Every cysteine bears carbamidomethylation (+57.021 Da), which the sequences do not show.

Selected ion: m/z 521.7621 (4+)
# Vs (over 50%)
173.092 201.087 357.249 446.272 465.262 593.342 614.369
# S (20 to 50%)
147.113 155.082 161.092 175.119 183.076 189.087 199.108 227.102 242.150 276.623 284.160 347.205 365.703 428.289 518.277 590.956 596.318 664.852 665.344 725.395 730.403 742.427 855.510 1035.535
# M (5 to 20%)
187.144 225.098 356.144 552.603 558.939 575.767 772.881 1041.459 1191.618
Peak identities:
175.12,y1 +R
347.21,y3 +TA
446.27,y4 +V
593.34,y5 +F
730.40,y6 +H
365.70,y6^2+
1035.54,y9 +TGF
518.28,y9^2+
1191.62,y11 +GV
596.32,y11^2+
664.85,y12^2+ +H
772.88,y14^2+ +ES
590.96,y16^3+ +PE
201.09,b2 +EA
575.77,b11^2+
183.08,b2-H2O
173.09,a2
199.11,int. PE-CO
225.10,int. SH
227.10,int. PE
356.14,int. PEE
Peptide call: EALPEESHGVTGFHFVTAR
Match confidence: 0.99
PTMs: none
Calculated monoisotopic mass: 2083.0123 Da
Cleavages seen: 12 of 18
Species: Caenorhabditis elegans
Observed mass: 2083.019 Da
Order taken from the database: E1-A2, P4-E5, E6-S7, G9-V10, G12-F13, T17-A18

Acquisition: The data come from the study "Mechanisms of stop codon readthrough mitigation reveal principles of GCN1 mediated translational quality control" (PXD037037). The study covers Caenorhabditis elegans and Homo sapiens. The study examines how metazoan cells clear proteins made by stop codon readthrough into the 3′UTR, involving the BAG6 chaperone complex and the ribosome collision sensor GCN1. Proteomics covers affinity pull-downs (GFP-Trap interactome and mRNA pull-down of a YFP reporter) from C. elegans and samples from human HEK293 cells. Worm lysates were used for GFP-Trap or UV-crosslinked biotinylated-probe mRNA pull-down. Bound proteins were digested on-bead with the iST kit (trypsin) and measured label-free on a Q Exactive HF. Protease for the digest: trypsin. Spectra from Q Exactive HF, fragmentation method HCD.